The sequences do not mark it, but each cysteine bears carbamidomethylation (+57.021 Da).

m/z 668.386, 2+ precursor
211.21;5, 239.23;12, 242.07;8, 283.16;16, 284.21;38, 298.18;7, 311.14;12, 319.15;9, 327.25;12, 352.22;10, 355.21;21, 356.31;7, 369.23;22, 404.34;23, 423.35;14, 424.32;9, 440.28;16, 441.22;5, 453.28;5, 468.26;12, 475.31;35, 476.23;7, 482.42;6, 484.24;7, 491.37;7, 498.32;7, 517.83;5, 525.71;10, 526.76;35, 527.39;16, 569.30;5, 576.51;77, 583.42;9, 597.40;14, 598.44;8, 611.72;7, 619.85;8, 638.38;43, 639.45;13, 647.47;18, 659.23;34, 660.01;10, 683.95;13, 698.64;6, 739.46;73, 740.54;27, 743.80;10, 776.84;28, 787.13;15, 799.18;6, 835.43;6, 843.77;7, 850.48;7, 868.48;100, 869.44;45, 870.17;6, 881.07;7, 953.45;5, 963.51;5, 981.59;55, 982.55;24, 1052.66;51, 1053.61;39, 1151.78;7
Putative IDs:
  LAVALETYATKR (prob. 99%)
Modified residues: none
Formula: C60H102N16O18
Monoisotopic mass: 1334.7558 Da
Cleavages seen: 8 of 11
Matched peaks:
211.21;5 <n/a>, 239.23;12 <n/a>, 242.07;8 <n/a>, 283.16;16 <n/a>, 284.21;38 <b(3)>, 298.18;7 <n/a>, 311.14;12 <n/a>, 319.15;9 <n/a>, 327.25;12 <a(4)>, 352.22;10 <n/a>, 355.21;21 <b(4)>, 356.31;7 <b(4) 13C>, 369.23;22 <n/a>, 404.34;23 <y(3)>, 423.35;14 <n/a>, 424.32;9 <n/a>, 440.28;16 <a(5)>, 441.22;5 <n/a>, 453.28;5 <n/a>, 468.26;12 <b(5)>, 475.31;35 <y(4)>, 476.23;7 <y(4) 13C>, 482.42;6 <y(8)-H2O(2+)>, 484.24;7 <n/a>, 491.37;7 <y(8)(2+)>, 498.32;7 <n/a>, 517.83;5 <n/a>, 525.71;10 <n/a>, 526.76;35 <y(9)(2+)>, 527.39;16 <n/a>, 569.30;5 <a(6)>, 576.51;77 <y(10)(2+)>, 583.42;9 <n/a>, 597.40;14 <b(6)>, 598.44;8 <n/a>, 611.72;7 <n/a>, 619.85;8 <n/a>, 638.38;43 <y(5)>, 639.45;13 <y(5) 13C>, 647.47;18 <n/a>, 659.23;34 <precursor-H2O(2+)>, 660.01;10 <n/a>, 683.95;13 <n/a>, 698.64;6 <n/a>, 739.46;73 <y(6)>, 740.54;27 <y(6) 13C>, 743.80;10 <n/a>, 776.84;28 <n/a>, 787.13;15 <n/a>, 799.18;6 <n/a>, 835.43;6 <n/a>, 843.77;7 <n/a>, 850.48;7 <y(7)-H2O>, 868.48;100 <y(7)>, 869.44;45 <y(7) 13C>, 870.17;6 <n/a>, 881.07;7 <n/a>, 953.45;5 <n/a>, 963.51;5 <y(8)-H2O>, 981.59;55 <y(8)>, 982.55;24 <y(8) 13C>, 1052.66;51 <y(9)>, 1053.61;39 <y(9) 13C>, 1151.78;7 <y(10)>

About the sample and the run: Sample source (organism): Cutibacterium granulosum DSM 20700. Cleavage enzyme: trypsin. For these measurements the instrument was Orbitrap Fusion Lumos and fragmentation was done by CID. Low-resolution MS/MS; allow 0.5 m/z on fragment masses.